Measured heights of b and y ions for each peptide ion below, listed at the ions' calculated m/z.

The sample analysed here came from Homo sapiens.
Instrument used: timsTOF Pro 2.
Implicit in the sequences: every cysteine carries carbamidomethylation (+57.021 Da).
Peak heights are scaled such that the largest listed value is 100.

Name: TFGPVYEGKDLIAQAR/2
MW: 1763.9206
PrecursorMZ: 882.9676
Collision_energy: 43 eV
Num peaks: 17
374.215 100 y3
445.252 36 y4
502.266 22 b5
558.336 13 y5
671.420 25 y6
786.447 13 y7
794.372 11 b7
914.542 28 y8
971.563 44 y9
1094.515 12 b10
1100.606 25 y10
1263.669 12 y11
1320.683 15 b12
1362.738 11 y12
1459.790 22 y13
1516.812 29 y14
1519.779 12 b14

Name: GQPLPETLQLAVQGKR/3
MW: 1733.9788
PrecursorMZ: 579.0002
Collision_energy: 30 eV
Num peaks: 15
360.235 92 y3
488.294 38 y4
557.341 25 y10^2+
587.362 26 y5
621.862 28 y11^2+
658.399 100 y6
670.388 62 y12^2+
726.930 50 y13^2+
771.484 41 y7
775.457 12 y14^2+
836.451 12 b8
899.542 86 y8
1012.626 49 y9
1113.674 65 y10
1339.769 14 y12

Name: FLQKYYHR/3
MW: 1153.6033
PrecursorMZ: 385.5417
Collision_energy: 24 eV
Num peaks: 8
312.178 62 y2
319.656 48 y4^2+
383.703 78 y5^2+
475.241 100 y3
504.275 78 y7^2+
638.305 88 y4
766.399 88 y5
894.458 40 y6

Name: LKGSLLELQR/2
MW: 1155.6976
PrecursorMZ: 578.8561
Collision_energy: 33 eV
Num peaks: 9
386.240 100 b4
416.262 47 y3
499.324 23 b5
545.304 22 y4
658.388 32 y5
741.451 22 b7
771.472 22 y6
858.504 52 y7
915.526 75 y8